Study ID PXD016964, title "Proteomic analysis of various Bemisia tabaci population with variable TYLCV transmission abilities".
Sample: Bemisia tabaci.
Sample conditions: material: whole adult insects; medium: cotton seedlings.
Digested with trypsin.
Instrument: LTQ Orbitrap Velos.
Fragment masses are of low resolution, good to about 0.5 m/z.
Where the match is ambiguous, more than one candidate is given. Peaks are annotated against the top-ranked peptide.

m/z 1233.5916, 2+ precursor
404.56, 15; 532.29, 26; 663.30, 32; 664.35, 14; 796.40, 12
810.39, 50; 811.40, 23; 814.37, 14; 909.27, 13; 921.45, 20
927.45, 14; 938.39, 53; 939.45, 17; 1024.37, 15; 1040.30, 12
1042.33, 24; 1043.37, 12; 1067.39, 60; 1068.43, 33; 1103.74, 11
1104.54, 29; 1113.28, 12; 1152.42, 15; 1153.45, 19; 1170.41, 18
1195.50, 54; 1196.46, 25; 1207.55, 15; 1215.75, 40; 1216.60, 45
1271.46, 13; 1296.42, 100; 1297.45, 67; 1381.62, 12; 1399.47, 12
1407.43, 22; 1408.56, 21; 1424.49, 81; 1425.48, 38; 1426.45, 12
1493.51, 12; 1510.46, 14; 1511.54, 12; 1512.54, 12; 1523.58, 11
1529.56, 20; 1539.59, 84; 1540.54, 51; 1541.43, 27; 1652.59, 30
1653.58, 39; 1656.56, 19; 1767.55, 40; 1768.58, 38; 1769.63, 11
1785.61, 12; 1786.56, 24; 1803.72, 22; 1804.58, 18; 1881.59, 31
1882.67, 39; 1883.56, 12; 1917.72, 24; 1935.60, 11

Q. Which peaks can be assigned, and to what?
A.
532.29 → y5+
663.30 → y6+ +M
810.39 → y7+ +F
938.39 → y8+ +Q
1067.39 → y9+ +E
1195.50 → y10+ +Q
1296.42 → y11+ +T
1424.49 → y12+ +Q
1539.59 → y13+ +D
1652.59 → y14+ +L
1767.55 → y15+ +D
1881.59 → y16+ +N
1113.28 → y19++ +TIE
814.37 → b7+
927.45 → b8+ +L
1042.33 → b9+ +D
1170.41 → b10+ +Q
1271.46 → b11+ +T
1399.47 → b12+ +Q
1656.56 → b14+ +EQ
1803.72 → b15+ +F
921.45 → y8-NH3+
796.40 → b7-H2O+
909.27 → b8-H2O+
1024.37 → b9-H2O+
1152.42 → b10-H2O+
1153.45 → b10-NH3+
1381.62 → b12-H2O+
1510.46 → b13-H2O+
1785.61 → b15-H2O+
1786.56 → b15-NH3+
1917.72 → b16-NH3+
664.35 → y6+ 13C
811.40 → y7+ 13C
939.45 → y8+ 13C
1043.37 → b9+ 13C
1068.43 → y9+ 13C
1196.46 → y10+ 13C
1297.45 → y11+ 13C
1425.48 → y12+ 13C
1540.54 → y13+ 13C
1768.58 → y15+ 13C
1804.58 → b15+ 13C
1882.67 → y16+ 13C

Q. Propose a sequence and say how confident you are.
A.
1. IQTIENDLDQTQEQFMQVSAK | 99%

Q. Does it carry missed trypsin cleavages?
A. Count: 0.

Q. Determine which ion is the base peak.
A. The ion observed at m/z 1296.42 is y11+. It represents the last 11 residues (TQEQFMQVSAK), charge 1+.

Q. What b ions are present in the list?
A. b7, b8, b9, b10, b11, b12, b14 and b15.

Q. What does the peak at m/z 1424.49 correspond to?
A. For m/z 1424.49, the assignment is y12+: the last 12 residues (QTQEQFMQVSAK), charge 1+.